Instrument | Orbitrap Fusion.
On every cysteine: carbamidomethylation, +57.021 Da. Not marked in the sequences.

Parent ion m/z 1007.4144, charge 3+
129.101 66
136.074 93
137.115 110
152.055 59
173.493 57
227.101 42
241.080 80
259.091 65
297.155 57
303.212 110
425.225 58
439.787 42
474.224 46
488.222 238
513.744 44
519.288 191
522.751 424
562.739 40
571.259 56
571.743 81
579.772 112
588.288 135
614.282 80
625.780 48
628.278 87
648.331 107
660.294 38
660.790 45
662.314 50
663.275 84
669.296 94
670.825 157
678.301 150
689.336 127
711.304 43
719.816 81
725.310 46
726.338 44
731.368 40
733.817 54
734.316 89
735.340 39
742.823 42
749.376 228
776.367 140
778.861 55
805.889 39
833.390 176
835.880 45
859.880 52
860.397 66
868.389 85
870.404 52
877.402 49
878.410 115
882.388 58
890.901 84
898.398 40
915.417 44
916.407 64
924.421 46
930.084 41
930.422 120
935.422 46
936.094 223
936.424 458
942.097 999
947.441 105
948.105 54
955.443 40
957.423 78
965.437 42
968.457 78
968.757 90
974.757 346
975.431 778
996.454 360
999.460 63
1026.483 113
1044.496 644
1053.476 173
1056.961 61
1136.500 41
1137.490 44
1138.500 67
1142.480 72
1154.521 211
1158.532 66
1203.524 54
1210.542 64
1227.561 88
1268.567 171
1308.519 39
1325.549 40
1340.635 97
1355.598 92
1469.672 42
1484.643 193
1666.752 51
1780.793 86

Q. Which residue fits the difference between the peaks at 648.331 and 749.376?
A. Gap of 101.045 observed, consistent with residue mass 101.048 for threonine (T).

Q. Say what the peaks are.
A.
* 303.212 = y(2) +RK
* 519.288 = y(4) +SE
* 648.331 = y(5) +E
* 749.376 = y(6) +T
* 1142.480 = y(9) +PS(ph)E
* 571.743 = y(9)++
* 425.225 = b(4)
* 588.288 = b(5) +Y
* 689.336 = b(6) +T
* 776.367 = b(7) +S
* 833.390 = b(8) +G
* 996.454 = b(9) +Y
* 1053.476 = b(10) +G
* 1154.521 = b(11) +T
* 1268.567 = b(12) +N
* 1355.598 = b(13) +S
* 678.301 = b(13)++
* 1484.643 = b(14) +E
* 742.823 = b(14)++
* 129.101 = y(1)-H2O
* 731.368 = y(6)-H2O
* 947.441 = y(8)-H3PO4
* 474.224 = y(8)-H3PO4++
* 1044.496 = y(9)-H3PO4
* 522.751 = y(9)-H3PO4++
* 562.739 = y(9)-H2O++
* 1158.532 = y(10)-H3PO4
* 579.772 = y(10)-H3PO4++
* 663.275 = y(11)-H3PO4++
* 719.816 = y(12)-H3PO4++
* 571.259 = b(5)-NH3
* 1137.490 = b(11)-NH3
* 625.780 = b(12)-H2O++
* 669.296 = b(13)-H2O++
* 733.817 = b(14)-H2O++
* 734.316 = b(14)-NH3++
* 1666.752 = b(16)-H3PO4
* 1780.793 = b(17)-H3PO4
* 890.901 = b(17)-H3PO4++
* 968.457 = a(9)
* 974.757 = precursor-H3PO4+++
* 136.074 = Imm-Y

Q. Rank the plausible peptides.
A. RGPNYTSGYGTNSELS(ph)NPS(ph)ETESERK (confidence 98%)

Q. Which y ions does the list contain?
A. y2, y4, y5, y6 and y9.

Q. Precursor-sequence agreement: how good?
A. The error is -0.7 ppm, given a calculated m/z of 1007.4151.

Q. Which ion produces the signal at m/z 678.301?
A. The peak at m/z 678.301 is the ion b(13)++, which here means the first 13 residues (RGPNYTSGYGTNS), charge 2+.

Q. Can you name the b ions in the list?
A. b4, b5, b6, b7, b8, b9, b10, b11, b12, b13 and b14.